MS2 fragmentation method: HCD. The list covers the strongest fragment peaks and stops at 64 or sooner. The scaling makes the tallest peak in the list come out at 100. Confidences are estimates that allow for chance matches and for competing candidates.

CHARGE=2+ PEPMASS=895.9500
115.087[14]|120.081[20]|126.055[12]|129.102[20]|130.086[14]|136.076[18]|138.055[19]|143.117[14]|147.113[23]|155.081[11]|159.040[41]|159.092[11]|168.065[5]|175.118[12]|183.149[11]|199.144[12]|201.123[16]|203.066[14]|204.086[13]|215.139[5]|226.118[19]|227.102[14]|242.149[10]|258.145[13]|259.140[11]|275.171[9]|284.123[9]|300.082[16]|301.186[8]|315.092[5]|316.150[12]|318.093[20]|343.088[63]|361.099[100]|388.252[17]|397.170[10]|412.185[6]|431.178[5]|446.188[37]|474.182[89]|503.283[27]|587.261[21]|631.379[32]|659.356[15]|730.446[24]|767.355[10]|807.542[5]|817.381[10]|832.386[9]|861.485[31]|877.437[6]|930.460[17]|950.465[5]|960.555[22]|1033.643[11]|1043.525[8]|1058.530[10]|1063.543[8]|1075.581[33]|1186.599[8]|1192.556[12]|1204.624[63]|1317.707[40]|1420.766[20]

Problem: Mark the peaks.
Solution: y1 +K at 147.113, y2 +Q at 275.171, y3 +L at 388.252, y4 +D at 503.283, y5 +K at 631.379, y6 +V at 730.446, y7 +M at 861.485, y8 +V at 960.555, y9 +D at 1075.581, y10 +E at 1204.624, y11 +I at 1317.707, y11^2 at 659.356, b1 +(carb)-D at 159.040, b3 +SD at 361.099, b4 +I at 474.182, b5 +I at 587.261, y1-H2O at 129.102, y1-NH3 at 130.086, y2-NH3 at 258.145, b3-H2O at 343.088, a4 at 446.188, int. SD at 203.066, int. LQ at 242.149, int. SDI at 316.150

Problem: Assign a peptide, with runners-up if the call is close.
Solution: (carb)-DSDIIEDVMVKDLQK [99%]

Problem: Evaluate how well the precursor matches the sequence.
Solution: Theoretical m/z 895.9457; mass error +4.8 ppm.

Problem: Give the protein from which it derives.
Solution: Endonuclease domain-containing 1 protein (ENDOD1, O94919), residues 242 to 256.